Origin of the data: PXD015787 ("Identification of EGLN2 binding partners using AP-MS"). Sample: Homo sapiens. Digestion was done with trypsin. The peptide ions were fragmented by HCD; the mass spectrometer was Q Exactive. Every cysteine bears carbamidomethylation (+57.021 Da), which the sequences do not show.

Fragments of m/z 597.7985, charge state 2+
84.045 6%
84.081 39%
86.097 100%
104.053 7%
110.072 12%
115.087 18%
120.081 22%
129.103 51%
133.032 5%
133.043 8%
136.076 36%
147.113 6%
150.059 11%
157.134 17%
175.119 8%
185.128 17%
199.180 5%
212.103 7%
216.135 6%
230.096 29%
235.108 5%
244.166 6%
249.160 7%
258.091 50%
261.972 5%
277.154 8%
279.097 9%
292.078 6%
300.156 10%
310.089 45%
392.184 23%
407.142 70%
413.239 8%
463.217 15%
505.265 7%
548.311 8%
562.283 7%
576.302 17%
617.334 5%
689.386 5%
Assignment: LALDYIVPCM
Confidence in the match: high
Modified residues: only the fixed ones
Molecular formula: C54H87N11O15S2
Precursor error: -0.0 ppm
Intensity explained: 71%
Bonds covered: 7 of 9
Protein match: Prolyl hydroxylase EGLN2 (EGLN2, Q96KS0)
Neutral mass: 1193.582 Da
Cleavage: one end was not made by the enzyme
Residues whose order the peaks leave open: L1-A2, L3-D4
Identified fragments: L/I immonium = 86.097, y3 = 407.142, int. PC = 258.091, y2 = 310.089, Y immonium = 136.076, int. PC-CO = 230.096, int. LDY = 392.184, a2 = 157.134, b2 = 185.128, b5 = 576.302, int. ALDY = 463.217, y1 = 150.059, int. ALD = 300.156, int. DY = 279.097, b4 = 413.239, C(cam) immonium = 133.043, int. YI = 277.154, a5 = 548.311, M immonium = 104.053, int. YI-CO = 249.160, int. LDYI = 505.265, y2-H2O = 292.078, b6 = 689.386